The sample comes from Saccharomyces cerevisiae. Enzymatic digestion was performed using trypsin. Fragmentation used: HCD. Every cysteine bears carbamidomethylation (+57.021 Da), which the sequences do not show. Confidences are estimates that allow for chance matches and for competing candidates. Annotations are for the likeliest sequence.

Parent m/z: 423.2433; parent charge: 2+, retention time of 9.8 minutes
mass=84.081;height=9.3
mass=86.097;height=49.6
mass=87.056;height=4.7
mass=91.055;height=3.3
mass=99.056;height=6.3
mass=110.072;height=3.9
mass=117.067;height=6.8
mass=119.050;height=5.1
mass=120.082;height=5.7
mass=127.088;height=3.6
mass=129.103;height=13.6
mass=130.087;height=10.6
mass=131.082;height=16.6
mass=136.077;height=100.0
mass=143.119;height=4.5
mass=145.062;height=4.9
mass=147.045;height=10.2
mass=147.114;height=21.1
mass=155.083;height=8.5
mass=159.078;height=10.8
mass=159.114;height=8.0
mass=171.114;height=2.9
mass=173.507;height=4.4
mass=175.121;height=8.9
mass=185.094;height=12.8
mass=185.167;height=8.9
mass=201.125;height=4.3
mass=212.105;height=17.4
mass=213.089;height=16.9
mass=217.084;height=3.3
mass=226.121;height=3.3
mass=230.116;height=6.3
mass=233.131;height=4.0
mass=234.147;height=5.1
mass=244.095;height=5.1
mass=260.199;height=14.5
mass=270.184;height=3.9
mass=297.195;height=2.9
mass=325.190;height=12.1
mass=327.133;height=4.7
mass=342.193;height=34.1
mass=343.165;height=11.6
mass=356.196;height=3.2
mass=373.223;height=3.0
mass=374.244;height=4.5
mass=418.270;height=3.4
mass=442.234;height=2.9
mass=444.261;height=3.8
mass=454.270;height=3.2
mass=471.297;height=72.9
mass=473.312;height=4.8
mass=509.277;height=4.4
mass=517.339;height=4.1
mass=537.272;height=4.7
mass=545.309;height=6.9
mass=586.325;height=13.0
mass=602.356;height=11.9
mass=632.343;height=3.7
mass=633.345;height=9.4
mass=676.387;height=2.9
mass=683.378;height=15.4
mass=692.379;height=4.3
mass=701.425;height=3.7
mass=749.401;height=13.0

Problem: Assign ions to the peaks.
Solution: 147.114 [y1 +K] | 260.199 [y2 +I] | 473.312 [y4 +NV] | 602.356 [y5 +E] | 701.425 [y6 +V] | 145.062 [b2 +GS] | 129.103 [y1-H2O] | 130.087 [y1-NH3] | 226.121 [b3-H2O] | 117.067 [a2] | 84.081 [K-NH3 immonium] | 86.097 [L/I immonium] | 87.056 [N immonium]

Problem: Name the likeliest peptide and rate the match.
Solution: GSVENVIK 0.99
Another precursor seems to contribute: YPDPNIK, charge 2, m/z 423.72; its peaks: 374.244 [y3] | 471.297 [y4] | 586.325 [y5] | 683.378 [y6]